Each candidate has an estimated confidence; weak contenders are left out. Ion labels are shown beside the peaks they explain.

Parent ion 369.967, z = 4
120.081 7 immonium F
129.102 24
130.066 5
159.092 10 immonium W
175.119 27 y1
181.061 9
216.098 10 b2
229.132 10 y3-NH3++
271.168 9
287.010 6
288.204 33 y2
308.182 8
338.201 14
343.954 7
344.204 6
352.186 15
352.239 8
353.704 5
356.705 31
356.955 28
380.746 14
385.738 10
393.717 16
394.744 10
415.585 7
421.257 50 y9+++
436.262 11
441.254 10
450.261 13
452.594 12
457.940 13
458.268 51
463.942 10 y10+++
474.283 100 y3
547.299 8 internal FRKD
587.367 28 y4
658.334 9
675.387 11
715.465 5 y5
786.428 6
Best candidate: SQFRKDKIWLR (prob. 0.99)
Mods: none
Formula: C68H109N21O16
Monoisotopic mass: 1475.8361 Da
Cleavages seen: 7 of 10
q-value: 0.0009
Taxon: Homo sapiens

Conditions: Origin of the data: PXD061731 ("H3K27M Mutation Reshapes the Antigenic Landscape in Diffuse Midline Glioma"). Material from Homo sapiens was analysed. The study asks how the H3K27M histone mutation shapes HLA class I peptide presentation in paediatric diffuse midline glioma. Patient-derived H3K27M-mutant cell lines and isogenic lines with the mutant allele knocked out were profiled by immunopeptidomics, basal and after IFN-gamma stimulation. This subset holds the untreated BT245 parental and knockout samples, each as two acetonitrile fraction pools. Sample conditions: strain: BT245; material: cells; genotype: H3K27M mutant (parental); health: diffuse midline glioma, H3K27-altered; treatment: untreated; medium: tumour stem medium; extract: HLA class I immunoprecipitation (W6/32). The workflow contained no protease digestion step. Fragmentation by HCD; spectra measured on Orbitrap Exploris 480.